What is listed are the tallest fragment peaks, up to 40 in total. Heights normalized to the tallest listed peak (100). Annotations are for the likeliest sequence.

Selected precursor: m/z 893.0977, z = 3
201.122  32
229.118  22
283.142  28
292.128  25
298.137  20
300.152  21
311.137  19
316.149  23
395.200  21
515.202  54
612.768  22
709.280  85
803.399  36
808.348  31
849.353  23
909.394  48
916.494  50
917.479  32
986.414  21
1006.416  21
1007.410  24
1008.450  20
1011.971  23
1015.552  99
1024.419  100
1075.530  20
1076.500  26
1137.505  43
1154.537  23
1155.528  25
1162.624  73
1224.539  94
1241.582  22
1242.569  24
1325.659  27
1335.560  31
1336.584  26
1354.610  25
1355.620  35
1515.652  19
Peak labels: y4 (515.20); y6 +GH (709.28); y7 +V (808.35); y8 +T (909.39); y9 +D (1024.42); y10 +L (1137.51); y11 +S (1224.54); y11^2 (612.77); y13 +YQ (1515.65); y18^2 (1075.53); b3 +LGE (300.15); b7 (803.40); b8 +I (916.49); b9 +V (1015.55); b10 +F (1162.62); y9-H2O (1006.42); y9-NH3 (1007.41); y12-NH3 (1335.56); SL internal (201.12); LD internal (229.12); FY-CO internal (283.14); YQ internal (292.13); SLD-H2O internal (298.14); FY internal (311.14); SLD internal (316.15); TVGH internal (395.20)
Peptide: LGENNKFIVFYQSLDTVGHHC[+57.0215]QA (99%)
Monoisotopic mass: 2676.2755 Da
Share of listed intensity explained: 75%
Taxon: Nasonia vitripennis
Precursor neutral mass: 2676.271 Da

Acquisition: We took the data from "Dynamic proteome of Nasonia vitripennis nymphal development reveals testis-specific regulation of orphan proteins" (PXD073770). Sample species: Nasonia vitripennis. Proteolysis was carried out with trypsin. Analysis was carried out on Q Exactive HF.